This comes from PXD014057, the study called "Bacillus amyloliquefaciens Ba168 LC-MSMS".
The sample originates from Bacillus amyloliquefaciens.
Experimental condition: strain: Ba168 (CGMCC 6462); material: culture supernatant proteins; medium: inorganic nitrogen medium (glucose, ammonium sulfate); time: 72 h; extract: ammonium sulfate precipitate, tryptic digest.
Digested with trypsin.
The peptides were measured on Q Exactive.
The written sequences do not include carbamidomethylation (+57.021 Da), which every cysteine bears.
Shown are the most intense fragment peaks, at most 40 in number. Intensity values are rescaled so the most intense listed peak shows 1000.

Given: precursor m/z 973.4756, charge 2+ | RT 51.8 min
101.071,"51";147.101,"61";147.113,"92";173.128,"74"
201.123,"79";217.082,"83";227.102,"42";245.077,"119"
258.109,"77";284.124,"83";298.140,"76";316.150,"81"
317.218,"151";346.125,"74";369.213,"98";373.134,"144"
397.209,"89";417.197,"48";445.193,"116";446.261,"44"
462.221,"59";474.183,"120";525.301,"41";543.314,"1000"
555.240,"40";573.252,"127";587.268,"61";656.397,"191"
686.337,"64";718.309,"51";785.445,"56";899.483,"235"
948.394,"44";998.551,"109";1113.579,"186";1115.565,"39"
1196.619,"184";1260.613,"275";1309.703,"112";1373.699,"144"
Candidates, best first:
  VTDEQIM(ox)DVNELPEGIK, near certain, 99%
Modifications: oxidation on M7
Chemical formula: C82H136N20O32S
Monoisotopic mass: 1944.9350 Da
Intensity explained: 92%
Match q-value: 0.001
Ion assignments: 543.314 (y5); 1260.613 (y11); 899.483 (y8); 656.397 (y6); 1113.579 (y10); 1196.619 (y11-64); 317.218 (y3); 1373.699 (y12); 373.134 (internal DEQ); 573.252 (b5); 474.183 (internal TDEQ); 245.077 (internal DE); 445.193 (b4); 1309.703 (y12-64); 998.551 (y9); 147.113 (y1); 397.209 (internal LPEG); 217.082 (internal TD); 284.124 (internal PEG); 316.150 (b3); 201.123 (b2); 258.109 (internal EQ); 298.140 (b3-18); 346.125 (internal TDE); 173.128 (a2); 686.337 (b6); 785.445 (y7); 101.071 (imm. Q); 417.197 (a4); 446.261 (y4); 948.394 (b8); 227.102 (internal PE); 525.301 (y5-18); 555.240 (b5-18)